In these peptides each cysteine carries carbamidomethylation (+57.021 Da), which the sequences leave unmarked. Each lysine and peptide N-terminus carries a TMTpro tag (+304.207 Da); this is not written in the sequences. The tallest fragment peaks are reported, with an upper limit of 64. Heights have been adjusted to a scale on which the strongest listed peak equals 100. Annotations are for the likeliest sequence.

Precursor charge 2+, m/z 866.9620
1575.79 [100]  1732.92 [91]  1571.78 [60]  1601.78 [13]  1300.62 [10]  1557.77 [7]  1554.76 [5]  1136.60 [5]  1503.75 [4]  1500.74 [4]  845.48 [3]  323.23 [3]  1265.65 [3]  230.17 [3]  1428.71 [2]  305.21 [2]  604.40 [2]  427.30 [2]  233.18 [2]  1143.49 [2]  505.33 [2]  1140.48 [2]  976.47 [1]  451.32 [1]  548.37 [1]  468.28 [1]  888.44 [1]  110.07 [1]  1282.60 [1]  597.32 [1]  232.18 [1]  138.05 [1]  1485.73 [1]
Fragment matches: nothing assigned
Candidate: not identified

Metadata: The sample was taken from Rattus norvegicus. Conditions of this sample: material: hippocampus; time: aged (70 weeks old at start); tmt mix: ethanol gavage and water gavage rats; fraction: 7. The peptides come from proteins digested with trypsin. Instrument | Q Exactive HF.